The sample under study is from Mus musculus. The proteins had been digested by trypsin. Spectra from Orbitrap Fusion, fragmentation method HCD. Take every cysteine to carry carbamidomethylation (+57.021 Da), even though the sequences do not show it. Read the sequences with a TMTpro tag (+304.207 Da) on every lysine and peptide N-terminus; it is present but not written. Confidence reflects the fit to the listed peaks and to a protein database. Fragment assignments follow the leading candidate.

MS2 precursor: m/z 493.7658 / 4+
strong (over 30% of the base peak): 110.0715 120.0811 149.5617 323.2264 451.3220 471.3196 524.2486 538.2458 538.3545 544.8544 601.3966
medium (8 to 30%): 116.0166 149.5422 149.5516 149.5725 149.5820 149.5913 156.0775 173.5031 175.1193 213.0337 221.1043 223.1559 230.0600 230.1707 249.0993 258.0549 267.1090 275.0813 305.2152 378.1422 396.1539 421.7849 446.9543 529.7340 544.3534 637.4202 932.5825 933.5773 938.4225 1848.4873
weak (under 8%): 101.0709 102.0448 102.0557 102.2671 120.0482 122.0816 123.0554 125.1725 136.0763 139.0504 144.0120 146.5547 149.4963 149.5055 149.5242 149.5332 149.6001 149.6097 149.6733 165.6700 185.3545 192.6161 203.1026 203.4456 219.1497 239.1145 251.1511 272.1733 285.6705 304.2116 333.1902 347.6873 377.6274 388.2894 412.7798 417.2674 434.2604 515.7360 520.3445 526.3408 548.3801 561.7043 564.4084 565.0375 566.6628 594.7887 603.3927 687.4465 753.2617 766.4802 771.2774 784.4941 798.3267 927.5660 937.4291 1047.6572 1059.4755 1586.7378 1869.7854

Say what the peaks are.
451.3220 y1 +K | 538.3545 y2 +S | 637.4202 y3 +V | 784.4941 y4 +F | 938.4225 b5 | 538.2458 b6^2 +H | 594.7887 b7^2 +I | 520.3445 y2-18 | 766.4802 y4-18 | 529.7340 b6-17^2 | 378.1422 internal-EEH-18 | 396.1539 internal-EEH | 102.0557 Imm-E | 110.0715 Imm-H | 120.0811 Imm-F | 305.2152 cleaved tag

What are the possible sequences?
1) CNTEEHIFVSK - 99%

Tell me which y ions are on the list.
y1, y2, y3 and y4.

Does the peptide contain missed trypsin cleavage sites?
Zero missed sites.

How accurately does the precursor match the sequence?
The computed m/z is 493.7668; the error is therefore -2.0 ppm.

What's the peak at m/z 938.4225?
Identity of m/z 938.4225: b5 - the first 5 residues (CNTEE), charge 1+.